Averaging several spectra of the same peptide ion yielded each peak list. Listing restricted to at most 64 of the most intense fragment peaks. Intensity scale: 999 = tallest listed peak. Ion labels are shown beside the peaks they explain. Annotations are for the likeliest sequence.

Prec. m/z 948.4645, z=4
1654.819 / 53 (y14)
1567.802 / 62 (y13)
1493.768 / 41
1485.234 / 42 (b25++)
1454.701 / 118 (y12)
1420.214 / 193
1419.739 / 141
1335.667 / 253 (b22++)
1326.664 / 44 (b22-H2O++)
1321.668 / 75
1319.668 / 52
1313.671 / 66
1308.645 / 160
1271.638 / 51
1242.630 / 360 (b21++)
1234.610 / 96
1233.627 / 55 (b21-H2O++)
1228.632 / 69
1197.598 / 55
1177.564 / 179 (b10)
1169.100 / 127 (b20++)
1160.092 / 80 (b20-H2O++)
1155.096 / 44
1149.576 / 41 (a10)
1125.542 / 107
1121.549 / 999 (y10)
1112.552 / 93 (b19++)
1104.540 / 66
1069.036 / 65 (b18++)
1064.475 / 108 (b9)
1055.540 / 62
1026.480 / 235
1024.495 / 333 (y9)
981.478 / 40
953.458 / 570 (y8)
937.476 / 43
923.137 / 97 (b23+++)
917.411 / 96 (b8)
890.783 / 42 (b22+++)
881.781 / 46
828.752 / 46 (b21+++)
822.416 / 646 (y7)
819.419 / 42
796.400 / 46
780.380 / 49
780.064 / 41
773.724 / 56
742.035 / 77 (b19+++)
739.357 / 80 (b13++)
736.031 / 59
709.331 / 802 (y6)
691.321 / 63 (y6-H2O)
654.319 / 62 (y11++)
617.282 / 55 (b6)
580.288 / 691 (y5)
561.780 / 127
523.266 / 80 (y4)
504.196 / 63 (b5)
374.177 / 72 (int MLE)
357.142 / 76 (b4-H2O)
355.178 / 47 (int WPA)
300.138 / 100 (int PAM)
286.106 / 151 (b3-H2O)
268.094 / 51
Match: DSTAELYHFIGKDIVYFHSLFWPAMLEGSNFR 99%
Chemical formula: C179H252N42O48S
Backbone bonds with an ion: 17 of 31
Stretches of unproven order: D1-E5, Y7-H8, G11-D13, I14-H18, S29-R32

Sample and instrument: This one is from Escherichia coli. Spectra were acquired by HCD fragmentation.